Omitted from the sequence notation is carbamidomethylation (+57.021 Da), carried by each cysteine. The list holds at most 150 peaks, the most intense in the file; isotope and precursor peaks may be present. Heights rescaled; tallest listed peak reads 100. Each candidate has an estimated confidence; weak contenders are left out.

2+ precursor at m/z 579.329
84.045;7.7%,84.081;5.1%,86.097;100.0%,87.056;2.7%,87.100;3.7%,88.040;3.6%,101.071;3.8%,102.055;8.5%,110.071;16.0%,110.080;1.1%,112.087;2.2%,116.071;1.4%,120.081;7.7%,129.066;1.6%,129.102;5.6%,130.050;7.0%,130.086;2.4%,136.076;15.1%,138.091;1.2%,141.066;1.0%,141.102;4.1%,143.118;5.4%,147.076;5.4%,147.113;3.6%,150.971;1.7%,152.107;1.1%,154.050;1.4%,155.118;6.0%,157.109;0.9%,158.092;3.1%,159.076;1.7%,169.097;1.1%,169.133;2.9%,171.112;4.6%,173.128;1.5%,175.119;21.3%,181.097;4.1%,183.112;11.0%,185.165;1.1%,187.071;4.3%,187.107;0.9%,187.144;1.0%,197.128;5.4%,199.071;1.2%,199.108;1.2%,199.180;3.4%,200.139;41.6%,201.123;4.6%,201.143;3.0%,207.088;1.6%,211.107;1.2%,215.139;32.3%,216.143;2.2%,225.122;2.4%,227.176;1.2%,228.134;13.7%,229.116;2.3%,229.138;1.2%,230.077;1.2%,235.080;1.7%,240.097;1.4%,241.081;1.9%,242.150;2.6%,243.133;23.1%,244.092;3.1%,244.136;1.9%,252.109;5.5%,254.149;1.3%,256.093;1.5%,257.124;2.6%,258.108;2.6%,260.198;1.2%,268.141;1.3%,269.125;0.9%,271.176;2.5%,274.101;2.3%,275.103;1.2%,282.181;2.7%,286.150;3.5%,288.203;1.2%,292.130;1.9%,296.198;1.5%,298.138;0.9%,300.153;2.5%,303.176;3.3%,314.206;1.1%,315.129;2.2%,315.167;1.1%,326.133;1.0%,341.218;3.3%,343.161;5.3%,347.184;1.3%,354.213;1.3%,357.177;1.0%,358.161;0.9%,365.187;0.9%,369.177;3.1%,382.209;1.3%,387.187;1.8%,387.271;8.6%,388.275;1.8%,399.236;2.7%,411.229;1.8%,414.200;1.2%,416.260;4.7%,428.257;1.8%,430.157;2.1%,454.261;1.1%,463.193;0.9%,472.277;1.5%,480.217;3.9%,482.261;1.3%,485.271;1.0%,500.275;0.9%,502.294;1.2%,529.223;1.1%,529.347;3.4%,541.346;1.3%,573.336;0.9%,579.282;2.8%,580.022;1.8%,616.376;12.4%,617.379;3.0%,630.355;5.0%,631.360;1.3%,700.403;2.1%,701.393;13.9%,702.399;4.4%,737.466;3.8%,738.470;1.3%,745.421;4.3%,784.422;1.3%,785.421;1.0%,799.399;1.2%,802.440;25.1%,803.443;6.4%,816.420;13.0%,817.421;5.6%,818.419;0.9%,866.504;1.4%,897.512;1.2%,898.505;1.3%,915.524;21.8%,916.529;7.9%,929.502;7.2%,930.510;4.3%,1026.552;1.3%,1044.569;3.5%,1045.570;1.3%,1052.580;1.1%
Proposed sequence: LELGESLLQR [confident]
Theoretical neutral mass: 1156.6452 Da; Neutral mass: 1156.643 Da; Termini: one end was not made by the enzyme; Order taken from the database: none
Peak identities: 84.045: imm E-H2O, 86.097: imm L/I, 87.100: imm L/I iso1, 101.071: imm Q, 102.055: imm E, 112.087: imm R-NH3, 143.118: LG-CO internal, 157.109: y1-H2O+, 158.092: y1-NH3+, 159.076: GE-CO internal, 171.112: LG internal, 173.128: SL-CO internal, 175.119: y1+, 183.112: SL-H2O internal, 187.071: GE internal, 199.180: LL-CO internal, 201.123: SL internal, 215.139: a2+, 216.143: a2+ iso1, 225.122: b2-H2O+, 227.176: LL internal, 242.150: LQ internal, 243.133: b2+, 244.136: b2+ iso1, 256.093: GES-H2O internal, 274.101: GES internal, 286.150: y2-NH3+, 296.198: SLL-H2O internal, 300.153: ELG internal, 303.176: y2+, 314.206: SLL internal, 387.187: LGES internal, 399.236: y3-NH3+, 416.260: y3+, 529.347: y4+, 616.376: y5+, 617.379: y5+ iso1, 745.421: y6+, 784.422: y7-H2O+, 785.421: y7-H2O+ iso1, 802.440: y7+, 803.443: y7+ iso1, 897.512: y8-H2O+, 898.505: y8-NH3+, 915.524: y8+, 916.529: y8+ iso1, 1026.552: y9-H2O+, 1044.569: y9+, 1045.570: y9+ iso1

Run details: Peptides were produced with trypsin as the protease. Acquisition: HCD on Q Exactive HF.